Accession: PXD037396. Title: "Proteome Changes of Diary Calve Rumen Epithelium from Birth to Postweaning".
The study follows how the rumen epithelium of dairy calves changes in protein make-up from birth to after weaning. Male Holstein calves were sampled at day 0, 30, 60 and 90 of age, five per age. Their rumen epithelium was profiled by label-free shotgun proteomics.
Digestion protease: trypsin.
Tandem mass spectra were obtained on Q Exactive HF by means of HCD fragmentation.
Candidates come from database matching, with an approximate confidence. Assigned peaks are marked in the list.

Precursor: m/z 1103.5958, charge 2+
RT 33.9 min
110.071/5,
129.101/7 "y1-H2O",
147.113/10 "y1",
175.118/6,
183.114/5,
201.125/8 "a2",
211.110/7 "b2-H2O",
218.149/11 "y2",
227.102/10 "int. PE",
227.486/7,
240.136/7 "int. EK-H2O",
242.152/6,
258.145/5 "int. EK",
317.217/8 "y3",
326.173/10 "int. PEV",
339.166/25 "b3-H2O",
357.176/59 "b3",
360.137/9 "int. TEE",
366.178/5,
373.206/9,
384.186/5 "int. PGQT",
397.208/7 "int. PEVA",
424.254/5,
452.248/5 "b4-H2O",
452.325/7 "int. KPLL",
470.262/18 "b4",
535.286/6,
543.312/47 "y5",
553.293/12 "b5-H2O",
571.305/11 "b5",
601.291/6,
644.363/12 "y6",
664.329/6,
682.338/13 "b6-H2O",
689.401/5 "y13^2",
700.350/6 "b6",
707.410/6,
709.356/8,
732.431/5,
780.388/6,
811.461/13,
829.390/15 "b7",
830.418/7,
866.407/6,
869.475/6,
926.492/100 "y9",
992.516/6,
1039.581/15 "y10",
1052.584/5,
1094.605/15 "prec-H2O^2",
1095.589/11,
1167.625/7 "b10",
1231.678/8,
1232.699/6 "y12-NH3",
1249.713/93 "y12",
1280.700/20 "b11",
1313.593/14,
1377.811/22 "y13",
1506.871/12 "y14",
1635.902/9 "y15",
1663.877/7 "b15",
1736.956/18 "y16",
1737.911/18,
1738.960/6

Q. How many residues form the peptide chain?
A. It has 20 residues.

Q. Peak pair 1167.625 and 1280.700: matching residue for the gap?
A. The gap is 113.075, which matches leucine or isoleucine (L/I), residue mass 113.084.

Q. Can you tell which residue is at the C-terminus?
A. K, that is, lysine.

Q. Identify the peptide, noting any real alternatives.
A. EVQITEEKPLLPGQTPEVAK
P(correct): 99%

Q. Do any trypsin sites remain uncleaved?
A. Zero.

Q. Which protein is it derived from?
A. Protein NDRG2 (NDRG2, Q3ZBA8), residues 6 to 25.

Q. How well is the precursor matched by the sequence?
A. The m/z should be 1103.6019 in theory, so the error is -5.5 ppm.

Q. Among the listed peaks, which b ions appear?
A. b3, b4, b5, b6, b7, b10, b11 and b15.